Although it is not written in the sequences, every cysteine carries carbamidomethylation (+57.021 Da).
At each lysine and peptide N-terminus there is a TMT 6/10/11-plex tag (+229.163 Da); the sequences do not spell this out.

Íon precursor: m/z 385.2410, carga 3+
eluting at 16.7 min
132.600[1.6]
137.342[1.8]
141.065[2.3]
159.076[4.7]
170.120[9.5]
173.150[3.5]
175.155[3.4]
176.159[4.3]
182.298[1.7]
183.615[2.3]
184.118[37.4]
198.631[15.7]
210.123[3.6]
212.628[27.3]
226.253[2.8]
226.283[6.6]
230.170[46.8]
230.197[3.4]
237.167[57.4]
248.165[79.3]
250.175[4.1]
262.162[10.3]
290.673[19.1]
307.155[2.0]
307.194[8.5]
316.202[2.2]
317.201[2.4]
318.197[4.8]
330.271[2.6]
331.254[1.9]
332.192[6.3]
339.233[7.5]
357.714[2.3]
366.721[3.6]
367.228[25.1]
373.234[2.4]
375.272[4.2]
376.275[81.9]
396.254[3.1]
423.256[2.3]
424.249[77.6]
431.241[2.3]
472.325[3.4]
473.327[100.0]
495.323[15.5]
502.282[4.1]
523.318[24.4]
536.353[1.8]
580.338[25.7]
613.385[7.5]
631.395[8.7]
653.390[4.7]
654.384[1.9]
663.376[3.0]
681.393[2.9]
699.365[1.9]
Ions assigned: y1 +K at 376.275, y2 +P at 473.327, y2^2 at 237.167, y4 +GT at 631.395, y4^2 at 316.202, b1 +H at 367.228, b1^2 at 184.118, b2 +G at 424.249, b2^2 at 212.628, b3 +V at 523.318, b3^2 at 262.162, b4 +G at 580.338, b4^2 at 290.673, b5 +T at 681.393, y4-H2O at 613.385, y4-H2O^2 at 307.194, b5-H2O at 663.376, b5-H2O^2 at 332.192, a1 at 339.233, a2 at 396.254, a3 at 495.323, a5 at 653.390, internal-GT-H2O at 141.065, internal-GT at 159.076, cleaved tag at 230.170
Candidate sequences:
#1 HGVGTPK: high, 99%
Modified residues: only the fixed ones
Theoretical neutral mass: 1152.7021 Da
Explained intensity: 77%
Taxon: Homo sapiens
Precursor neutral mass: 1152.701 Da

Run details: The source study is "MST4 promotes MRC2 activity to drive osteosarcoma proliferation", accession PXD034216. The sample is from Homo sapiens. Experimental condition: strain: SaOS-2; material: osteosarcoma cells; tmt mix: MST4 overexpression and empty vector control, three replicates each. Digestion: trypsin. Instrument: Orbitrap Fusion (fragmentation by HCD).